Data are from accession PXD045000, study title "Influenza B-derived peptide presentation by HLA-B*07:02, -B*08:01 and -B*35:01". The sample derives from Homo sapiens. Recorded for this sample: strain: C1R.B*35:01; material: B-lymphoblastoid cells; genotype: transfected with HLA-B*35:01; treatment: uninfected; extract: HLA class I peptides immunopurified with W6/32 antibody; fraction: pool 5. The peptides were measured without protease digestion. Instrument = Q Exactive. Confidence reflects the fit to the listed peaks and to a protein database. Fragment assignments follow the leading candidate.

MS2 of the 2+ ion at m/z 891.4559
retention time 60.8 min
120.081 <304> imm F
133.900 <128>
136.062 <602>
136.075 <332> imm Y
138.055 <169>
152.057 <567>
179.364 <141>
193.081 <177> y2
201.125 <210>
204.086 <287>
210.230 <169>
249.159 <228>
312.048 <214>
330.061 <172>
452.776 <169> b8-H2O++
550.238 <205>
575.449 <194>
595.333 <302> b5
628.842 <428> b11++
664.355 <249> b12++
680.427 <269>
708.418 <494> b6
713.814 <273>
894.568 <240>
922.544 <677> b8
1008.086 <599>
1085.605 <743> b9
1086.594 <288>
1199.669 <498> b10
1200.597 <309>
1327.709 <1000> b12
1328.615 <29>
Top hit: HRSTIITLYNGAFDSS
P(correct): 99%
Chemical formula: C78H120N22O26; Matched intensity: 50%; Bonds covered: 8 of 15; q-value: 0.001; Source protein: Equilibrative nucleobase transporter 1 (SLC43A3, Q8NBI5); Organism: Homo sapiens; Residues whose order the peaks leave open: H1-I5, T7-L8, F13-D14